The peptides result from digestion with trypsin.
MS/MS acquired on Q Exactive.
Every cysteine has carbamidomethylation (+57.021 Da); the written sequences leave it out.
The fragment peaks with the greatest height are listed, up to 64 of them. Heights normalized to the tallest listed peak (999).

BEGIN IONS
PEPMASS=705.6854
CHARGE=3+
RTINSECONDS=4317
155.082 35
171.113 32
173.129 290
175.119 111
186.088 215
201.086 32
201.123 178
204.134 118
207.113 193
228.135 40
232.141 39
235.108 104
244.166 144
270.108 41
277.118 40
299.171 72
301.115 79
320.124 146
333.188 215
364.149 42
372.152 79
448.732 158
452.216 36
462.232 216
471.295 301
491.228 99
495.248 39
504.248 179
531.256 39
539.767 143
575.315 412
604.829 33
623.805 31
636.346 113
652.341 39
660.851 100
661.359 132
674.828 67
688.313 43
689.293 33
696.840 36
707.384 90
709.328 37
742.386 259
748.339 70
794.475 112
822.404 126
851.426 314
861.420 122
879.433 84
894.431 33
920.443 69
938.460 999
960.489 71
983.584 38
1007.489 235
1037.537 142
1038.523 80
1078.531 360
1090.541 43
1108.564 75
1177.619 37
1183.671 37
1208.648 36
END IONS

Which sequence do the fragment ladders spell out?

The precursor ion at m/z 705.6854 carries charge 3+, so its neutral mass is 2114.034 Da.

Start at 19.018 (water plus a proton) and follow the y series from the C-terminus:
y1 175.119: +156.101 = R
y2 232.141: +57.022 = G
y3 333.188: +101.047 = T
y4 462.232: +129.044 = E
y5 575.315: +113.083 = L/I
y7 851.426: +276.111 = a gap, perhaps E + F
y8 938.460: +87.034 = S
y9 1037.537: +99.077 = V
y10 1108.564: +71.027 = A
From the final y ion to the full peptide (MH+): 1006.48 = residues not identified by this step

The b ions, taken from the N-terminus, build up from a proton (1.007):
b2 186.088: +185.081 = a gap, perhaps A + N, or G + Q
b3 299.171: +113.083 = L/I
b? 636.346: +337.175 = residues not identified by this step
b? 707.384: +71.038 = A
b? 822.404: +115.020 = D
b? 879.433: +57.029 = G
b? 1007.489: +128.056 = Q
b? 1078.531: +71.042 = A

Combined: {185.081}L{337.175}ADGQAVS{276.111}LETGR. These steps give only the mass of each gap. Any L could be I.

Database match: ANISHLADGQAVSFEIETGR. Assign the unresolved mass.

AN weighs 185.080, for the gap of 185.081.
SHL weighs 337.175, for the gap of 337.175.
FE weighs 276.111, for the gap of 276.111.
Total: 2114.039 Da calculated, 2114.034 Da from the precursor.

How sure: 99%
Peaks accounted for: 171.113 [int(AV)] | 173.129 [int(IS-CO)] | 175.119 [y1] | 186.088 [b2] | 201.123 [int(IS)] | 207.113 [int(SF-CO)] | 228.135 [int(NI)] | 232.141 [y2] | 235.108 [int(SF)] | 277.118 [int(FE)] | 299.171 [b3] | 301.115 [int(DGQ)] | 333.188 [y3] | 364.149 [int(SFE)] | 372.152 [int(ADGQ)] | 462.232 [y4] | 495.248 [b10-H2O 2+] | 504.248 [b10 2+] | 531.256 [b11-NH3 2+] | 539.767 [b11 2+] | 575.315 [y5] | 623.805 [b13-H2O 2+] | 636.346 [b6] | 707.384 [b7] | 822.404 [b8] | 851.426 [y7] | 861.420 [b9-H2O] | 879.433 [b9] | 920.443 [y8-H2O] | 938.460 [y8] | 1007.489 [b10] | 1037.537 [y9] | 1078.531 [b11] | 1090.541 [y10-H2O] | 1108.564 [y10]